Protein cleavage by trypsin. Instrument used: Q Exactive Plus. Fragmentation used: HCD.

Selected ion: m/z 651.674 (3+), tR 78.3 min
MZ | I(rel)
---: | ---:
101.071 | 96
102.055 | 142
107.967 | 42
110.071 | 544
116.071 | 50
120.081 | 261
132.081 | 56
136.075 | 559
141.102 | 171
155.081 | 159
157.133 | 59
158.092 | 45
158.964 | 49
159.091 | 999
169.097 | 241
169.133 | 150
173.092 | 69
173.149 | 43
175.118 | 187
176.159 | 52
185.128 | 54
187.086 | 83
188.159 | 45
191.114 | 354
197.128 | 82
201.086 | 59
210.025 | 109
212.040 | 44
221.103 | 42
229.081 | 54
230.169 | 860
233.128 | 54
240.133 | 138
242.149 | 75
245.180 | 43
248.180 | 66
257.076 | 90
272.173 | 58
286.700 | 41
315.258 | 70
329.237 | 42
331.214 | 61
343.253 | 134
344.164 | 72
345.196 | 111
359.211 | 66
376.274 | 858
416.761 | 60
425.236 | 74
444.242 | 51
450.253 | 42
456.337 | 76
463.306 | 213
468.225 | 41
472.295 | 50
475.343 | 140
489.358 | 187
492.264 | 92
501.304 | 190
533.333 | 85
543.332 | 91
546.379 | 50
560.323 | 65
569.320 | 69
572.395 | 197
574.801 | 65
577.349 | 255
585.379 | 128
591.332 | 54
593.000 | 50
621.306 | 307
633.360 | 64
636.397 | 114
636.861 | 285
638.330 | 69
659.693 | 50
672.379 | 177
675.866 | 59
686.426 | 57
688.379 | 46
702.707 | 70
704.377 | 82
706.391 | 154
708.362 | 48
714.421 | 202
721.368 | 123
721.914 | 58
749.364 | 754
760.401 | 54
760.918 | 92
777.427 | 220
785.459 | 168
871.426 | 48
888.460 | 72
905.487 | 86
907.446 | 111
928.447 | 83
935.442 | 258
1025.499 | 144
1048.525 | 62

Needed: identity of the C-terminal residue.
Lysine (K)

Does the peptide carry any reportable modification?
Yes. Modification list: a TMT 6/10/11-plex tag on the N-terminus and a TMT 6/10/11-plex tag on K12.

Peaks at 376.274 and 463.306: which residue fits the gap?
They sit 87.032 apart, and that matches serine (S) (residue mass 87.032).

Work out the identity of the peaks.
101.071 is immonium Q | 102.055 is immonium E | 120.081 is immonium F | 159.091 is immonium W | 230.169 is cleaved tag | 345.196 is b1 | 376.274 is y1 | 444.242 is y6-H2O^2 | 463.306 is y2 | 492.264 is b2 | 560.323 is y3-NH3 | 577.349 is y3 | 621.306 is b3 | 688.379 is y4-H2O | 706.391 is y4 | 721.368 is a4 | 749.364 is b4 | 760.401 is y5-NH3 | 777.427 is y5 | 888.460 is y6-NH3 | 905.487 is y6 | 907.446 is a5 | 935.442 is b5 | 1048.525 is b6

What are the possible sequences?
1. [TMT6plex]-DFEQWLQAENSK[TMT6plex] 99%

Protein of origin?
Nesprin-3 (Syne3, Q4FZC9), residues 810 to 821.